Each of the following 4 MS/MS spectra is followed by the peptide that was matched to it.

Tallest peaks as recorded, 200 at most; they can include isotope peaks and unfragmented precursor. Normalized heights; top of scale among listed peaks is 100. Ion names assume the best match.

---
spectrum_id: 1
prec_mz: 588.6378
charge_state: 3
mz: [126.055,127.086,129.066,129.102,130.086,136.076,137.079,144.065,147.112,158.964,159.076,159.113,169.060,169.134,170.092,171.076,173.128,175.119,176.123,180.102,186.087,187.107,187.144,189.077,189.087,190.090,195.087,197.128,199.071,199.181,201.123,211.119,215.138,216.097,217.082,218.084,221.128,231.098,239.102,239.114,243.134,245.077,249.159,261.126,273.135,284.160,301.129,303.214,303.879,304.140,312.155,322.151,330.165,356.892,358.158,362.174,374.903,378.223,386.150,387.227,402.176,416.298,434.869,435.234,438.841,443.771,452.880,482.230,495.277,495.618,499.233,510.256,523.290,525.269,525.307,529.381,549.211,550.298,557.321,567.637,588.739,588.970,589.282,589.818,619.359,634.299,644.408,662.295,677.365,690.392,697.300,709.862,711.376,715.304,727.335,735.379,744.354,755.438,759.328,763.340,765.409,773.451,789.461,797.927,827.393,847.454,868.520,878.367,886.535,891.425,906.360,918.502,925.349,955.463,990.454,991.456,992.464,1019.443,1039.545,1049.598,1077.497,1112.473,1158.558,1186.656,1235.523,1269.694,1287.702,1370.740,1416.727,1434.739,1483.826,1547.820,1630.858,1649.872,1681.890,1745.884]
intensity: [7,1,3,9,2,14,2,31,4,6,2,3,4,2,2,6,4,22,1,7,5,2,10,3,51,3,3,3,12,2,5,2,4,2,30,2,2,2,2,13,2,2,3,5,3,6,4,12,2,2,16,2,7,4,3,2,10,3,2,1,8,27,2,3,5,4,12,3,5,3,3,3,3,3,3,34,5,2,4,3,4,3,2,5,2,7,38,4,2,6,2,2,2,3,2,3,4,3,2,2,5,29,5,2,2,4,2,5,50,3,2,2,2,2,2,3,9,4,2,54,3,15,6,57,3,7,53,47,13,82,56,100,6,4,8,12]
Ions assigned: y1 at 175.12; y2 at 303.21; y3 at 416.30; y4 at 529.38; y5 at 644.41; y6 at 773.45; y6²⁺ at 387.23; y7 at 886.54; y7²⁺ at 443.77; y8 at 1049.60; y8²⁺ at 525.31; y9 at 1186.66; y10 at 1287.70; y11 at 1434.74; y12 at 1547.82; y13³⁺ at 550.30; b2 at 217.08; b3 at 330.17; b6 at 715.30; b6²⁺ at 358.16; b7 at 878.37; b8 at 991.46; b10 at 1235.52; y6-H2O at 755.44; y6-H2O²⁺ at 378.22; y7-H2O at 868.52; y10-H2O at 1269.69; y11-CH4SO at 1370.74; y11-H2O at 1416.73; y12-CH4SO at 1483.83; y12-H2O²⁺ at 765.41; y13-H2O at 1630.86; b2-H2O at 199.07; b3-H2O at 312.16; b6-H2O at 697.30; a2 at 189.09; internal TL-CO at 187.14; internal TL-H2O at 197.13; internal TH-CO at 211.12; internal TL at 215.14; internal TH at 239.11; internal LE at 243.13; internal ED at 245.08; internal LM(+15.99) at 261.13; internal HY-CO at 273.14; internal HY at 301.13; internal TLM(+15.99) at 362.17; internal M(+15.99)TH at 386.15; internal THY at 402.18; internal LM(+15.99)TH at 499.23; internal M(+15.99)THY at 549.21; imm Y at 136.08; imm Y iso1 at 137.08; y1 iso1 at 176.12; a2 iso1 at 190.09; b2 iso1 at 218.08
Candidates, best first:
  DTLM(+15.99)THYLEDILKR (confidence 99%)
Error: -0.5 ppm; Species: Nitrososphaera viennensis; Neutral mass: 1762.892 Da; Order taken from the database: none

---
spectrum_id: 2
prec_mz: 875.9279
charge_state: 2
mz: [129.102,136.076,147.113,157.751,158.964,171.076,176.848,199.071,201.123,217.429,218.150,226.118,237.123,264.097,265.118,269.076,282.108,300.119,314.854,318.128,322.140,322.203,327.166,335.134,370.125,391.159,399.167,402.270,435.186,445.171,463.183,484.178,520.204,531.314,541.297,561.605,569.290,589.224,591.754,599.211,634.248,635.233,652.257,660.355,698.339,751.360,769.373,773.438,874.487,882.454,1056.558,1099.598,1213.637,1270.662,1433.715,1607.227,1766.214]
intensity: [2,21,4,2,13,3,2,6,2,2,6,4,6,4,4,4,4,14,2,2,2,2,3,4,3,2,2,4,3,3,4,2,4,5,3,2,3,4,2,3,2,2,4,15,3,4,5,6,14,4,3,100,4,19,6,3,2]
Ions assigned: y1 at 147.11; y2 at 218.15; y4 at 402.27; y5 at 531.31; y6 at 660.36; y7 at 773.44; y10 at 1099.60; y11 at 1213.64; y12 at 1270.66; y13 at 1433.72; b3 at 318.13; b6 at 652.26; y1-H2O at 129.10; y2-NH3 at 201.12; y10-H2O²⁺ at 541.30; b2-H2O at 199.07; b3-H2O at 300.12; b4-H2O at 463.18; b5-H2O at 520.20; b6-H2O at 634.25; b6-NH3 at 635.23; internal PQ at 226.12; internal TY-CO at 237.12; internal TY at 265.12; internal TYG at 322.14; internal PQT at 327.17; internal YGN at 335.13; internal PQTIE at 569.29; internal PQTIEE at 698.34; imm Y at 136.08
Candidates, best first:
  ESTYGNPQTIEEALAK (confidence 99%)
Error: -0.5 ppm; Species: Nitrososphaera viennensis; Neutral mass: 1749.841 Da; Order taken from the database: E1-T3, P7-T9, A13-L14

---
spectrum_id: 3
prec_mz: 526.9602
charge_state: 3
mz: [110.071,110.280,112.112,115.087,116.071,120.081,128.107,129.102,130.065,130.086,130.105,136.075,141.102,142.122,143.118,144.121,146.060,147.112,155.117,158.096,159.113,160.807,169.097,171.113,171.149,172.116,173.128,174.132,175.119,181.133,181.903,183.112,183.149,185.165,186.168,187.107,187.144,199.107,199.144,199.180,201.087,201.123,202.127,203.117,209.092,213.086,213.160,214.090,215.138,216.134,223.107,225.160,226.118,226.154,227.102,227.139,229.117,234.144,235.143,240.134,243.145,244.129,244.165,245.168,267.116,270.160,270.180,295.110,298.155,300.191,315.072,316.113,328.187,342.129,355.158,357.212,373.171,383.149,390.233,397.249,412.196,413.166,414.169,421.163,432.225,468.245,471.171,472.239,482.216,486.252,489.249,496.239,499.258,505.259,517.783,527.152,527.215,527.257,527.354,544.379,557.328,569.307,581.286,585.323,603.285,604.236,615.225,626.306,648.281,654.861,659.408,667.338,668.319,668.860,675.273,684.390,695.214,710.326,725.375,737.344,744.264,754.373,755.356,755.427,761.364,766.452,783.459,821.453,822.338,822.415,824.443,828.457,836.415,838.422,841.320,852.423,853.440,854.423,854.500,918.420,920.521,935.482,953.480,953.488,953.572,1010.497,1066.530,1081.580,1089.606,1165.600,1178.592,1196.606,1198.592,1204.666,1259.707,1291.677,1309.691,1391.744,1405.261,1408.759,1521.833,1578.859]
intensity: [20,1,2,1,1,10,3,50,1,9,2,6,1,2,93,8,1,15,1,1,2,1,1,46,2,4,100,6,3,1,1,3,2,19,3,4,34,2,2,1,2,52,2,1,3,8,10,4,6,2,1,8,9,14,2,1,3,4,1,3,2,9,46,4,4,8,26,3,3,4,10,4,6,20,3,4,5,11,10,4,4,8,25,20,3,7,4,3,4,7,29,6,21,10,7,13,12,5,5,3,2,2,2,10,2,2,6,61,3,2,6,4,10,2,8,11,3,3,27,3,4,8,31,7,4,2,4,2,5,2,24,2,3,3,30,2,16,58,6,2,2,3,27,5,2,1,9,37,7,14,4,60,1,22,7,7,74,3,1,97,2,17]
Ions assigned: y1 at 147.11; y2 at 244.17; y4 at 432.23; y5 at 489.25; y6 at 626.31; y7 at 725.38; y8 at 824.44; y9 at 953.49; y10 at 1081.58; y11 at 1196.61; y12 at 1309.69; y13 at 1408.76; y14 at 1521.83; b2 at 171.11; b3 at 270.18; b7 at 755.43; b8 at 854.50; b9 at 953.57; b12 at 1204.67; y1-H2O at 129.10; y1-NH3 at 130.09; y2-H2O at 226.15; y2-NH3 at 227.14; y9-H2O at 935.48; y9-H2O²⁺ at 468.25; y11-H2O at 1178.59; y12-H2O at 1291.68; y13-NH3 at 1391.74; a2 at 143.12; parent at 1578.86; internal VV-CO at 171.15; internal IV-CO at 185.17; internal VV at 199.14; internal LD-CO at 201.12; internal IV at 213.16; internal DK-CO at 216.13; internal LD at 229.12; internal DK at 244.13; internal VLD at 328.19; internal DKE-H2O at 355.16; internal LDK at 357.21; internal DKE at 373.17; internal HGGM at 383.15; internal DKEV at 472.24; internal LDKE at 486.25; imm H at 110.07; y1-H2O iso1 at 130.11; a2 iso1 at 144.12; b2 iso1 at 172.12; internal IV-CO iso1 at 186.17; internal LD-CO iso1 at 202.13; y2 iso1 at 245.17
Candidates, best first:
  GIVLDKEVVHGGMPK (confidence 99%)
Error: -0.7 ppm; Species: Nitrososphaera viennensis; Neutral mass: 1577.859 Da; Order taken from the database: none

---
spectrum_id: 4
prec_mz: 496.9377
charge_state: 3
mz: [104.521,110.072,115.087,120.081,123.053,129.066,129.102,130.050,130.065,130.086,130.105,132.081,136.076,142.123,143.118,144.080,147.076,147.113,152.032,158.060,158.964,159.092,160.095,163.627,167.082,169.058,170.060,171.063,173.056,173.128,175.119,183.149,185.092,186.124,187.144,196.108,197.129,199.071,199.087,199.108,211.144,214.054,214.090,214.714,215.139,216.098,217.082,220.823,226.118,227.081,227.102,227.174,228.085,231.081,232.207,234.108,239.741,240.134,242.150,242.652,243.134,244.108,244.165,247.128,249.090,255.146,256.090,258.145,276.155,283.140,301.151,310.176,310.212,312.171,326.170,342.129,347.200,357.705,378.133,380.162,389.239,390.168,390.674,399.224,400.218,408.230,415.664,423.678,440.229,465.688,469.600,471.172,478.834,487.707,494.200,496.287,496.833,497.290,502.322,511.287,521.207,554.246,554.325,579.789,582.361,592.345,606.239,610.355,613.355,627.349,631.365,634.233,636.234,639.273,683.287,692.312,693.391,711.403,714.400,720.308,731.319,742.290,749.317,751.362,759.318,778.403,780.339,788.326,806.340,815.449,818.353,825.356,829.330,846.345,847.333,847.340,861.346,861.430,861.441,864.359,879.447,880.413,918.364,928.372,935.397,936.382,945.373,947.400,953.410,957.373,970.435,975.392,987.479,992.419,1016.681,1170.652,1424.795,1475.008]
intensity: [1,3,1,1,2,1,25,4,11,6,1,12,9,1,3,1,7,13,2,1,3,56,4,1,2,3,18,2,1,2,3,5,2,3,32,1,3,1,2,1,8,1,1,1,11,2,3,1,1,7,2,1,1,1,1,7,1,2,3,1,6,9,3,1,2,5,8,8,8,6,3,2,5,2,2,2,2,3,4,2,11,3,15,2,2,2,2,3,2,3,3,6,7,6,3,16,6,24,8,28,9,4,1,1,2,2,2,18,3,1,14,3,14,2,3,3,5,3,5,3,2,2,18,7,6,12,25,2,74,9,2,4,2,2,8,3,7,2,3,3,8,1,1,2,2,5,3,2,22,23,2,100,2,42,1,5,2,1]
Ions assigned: y1 at 147.11; y2 at 276.16; y3 at 389.24; y4 at 502.32; y5 at 631.37; y6 at 778.40; y7 at 879.45; y7²⁺ at 440.23; b2 at 173.06; b3 at 301.15; b5 at 511.29; b6 at 610.36; b7 at 711.40; b9 at 987.48; y1-H2O at 129.10; y1-NH3 at 130.09; y2-H2O at 258.15; y5-H2O at 613.36; y6-CH4SO at 714.40; y7-CH4SO at 815.45; y7-H2O at 861.44; y7-CH4SO²⁺ at 408.23; y10-H2O at 1170.65; b3-H2O at 283.14; b6-H2O at 592.35; b7-H2O at 693.39; b7-H2O²⁺ at 347.20; a6 at 582.36
Candidates, best first:
  DGKPLVTM(+15.99)EIIEK (confidence 99%)
Error: +0.5 ppm; Species: Nitrososphaera viennensis; Neutral mass: 1487.791 Da; Order taken from the database: D1-G2, P4-L5

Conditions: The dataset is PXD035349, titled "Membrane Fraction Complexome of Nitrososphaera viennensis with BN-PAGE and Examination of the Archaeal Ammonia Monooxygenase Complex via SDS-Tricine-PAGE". Organism(s): Nitrososphaera viennensis EN76. The protease here was trypsin. What were the spectra measured on? Q Exactive HF. Note that fragments of known charge are reported as if singly charged.